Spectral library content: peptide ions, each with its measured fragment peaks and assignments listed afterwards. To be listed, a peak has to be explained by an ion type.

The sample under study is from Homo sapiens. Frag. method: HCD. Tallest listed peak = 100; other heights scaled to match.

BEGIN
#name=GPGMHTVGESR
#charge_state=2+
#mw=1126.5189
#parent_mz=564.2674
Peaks
(110.072,5) = imm H
(127.087,7) = a2
(155.082,6) = b2
(175.119,11) = y1
(194.093,3) = b3-H2O
(212.103,12) = b3
(245.126,3) = y2-NH3
(262.151,100) = y2
(315.149,14) = a4
(343.143,12) = b4
(448.216,31) = y4
(452.210,4) = a5
(480.202,29) = b5
(547.285,24) = y5
(555.263,10) = precursor-H2O 2+
(581.254,5) = b6
(648.334,56) = y6
(662.308,4) = b7-H2O
(680.319,10) = b7
(767.377,5) = y7-H2O
(785.393,56) = y7
(848.371,5) = b9-H2O
(866.385,38) = b9
(973.454,18) = y9
END
Probability: 0.99